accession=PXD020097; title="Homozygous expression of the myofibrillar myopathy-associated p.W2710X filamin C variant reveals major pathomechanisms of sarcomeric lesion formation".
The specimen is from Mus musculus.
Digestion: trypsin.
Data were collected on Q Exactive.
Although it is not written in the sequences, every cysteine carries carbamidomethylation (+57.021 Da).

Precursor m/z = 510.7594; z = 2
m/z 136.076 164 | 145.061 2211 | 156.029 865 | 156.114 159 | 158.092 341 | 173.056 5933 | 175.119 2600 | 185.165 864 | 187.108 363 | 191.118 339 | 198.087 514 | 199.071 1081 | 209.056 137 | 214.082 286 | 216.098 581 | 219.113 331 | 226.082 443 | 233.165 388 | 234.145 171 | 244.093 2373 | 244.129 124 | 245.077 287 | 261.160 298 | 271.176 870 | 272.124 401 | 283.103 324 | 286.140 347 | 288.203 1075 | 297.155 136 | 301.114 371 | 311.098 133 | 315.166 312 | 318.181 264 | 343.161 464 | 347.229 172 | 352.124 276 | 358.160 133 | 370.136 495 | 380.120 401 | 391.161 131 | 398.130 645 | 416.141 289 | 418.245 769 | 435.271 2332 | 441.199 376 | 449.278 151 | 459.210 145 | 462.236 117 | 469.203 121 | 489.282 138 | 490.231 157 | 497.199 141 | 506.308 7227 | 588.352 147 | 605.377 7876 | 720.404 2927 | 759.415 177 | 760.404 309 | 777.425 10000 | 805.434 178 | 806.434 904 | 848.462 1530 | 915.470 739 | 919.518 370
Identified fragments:
y1: 175.119
y2: 288.203
y3: 435.271
y4: 506.308
y5: 605.377
y6: 720.404
y7: 848.462
b2: 173.056
b3: 301.114
b4: 416.141
y1-NH3: 158.092
y2-NH3: 271.176
y3-NH3: 418.245
y4-NH3: 489.282
y5-NH3: 588.352
b3-H2O: 283.103
b4-H2O: 398.130
b5-H2O: 497.199
a2: 145.061
int AF-CO: 191.118
int QD-CO: 216.098
int AF: 219.113
int FL-CO: 233.165
int QD: 244.093
int FL: 261.160
int DVA: 286.140
int VAF: 318.181
int QDV: 343.161
Best hit: DGQDVAFLR
ID confidence: toss-up, 45%
Alternatives: DGQDAVFLR, long shot, 30%; other, long shot, 25%
Two adjacent residues could be the other way round.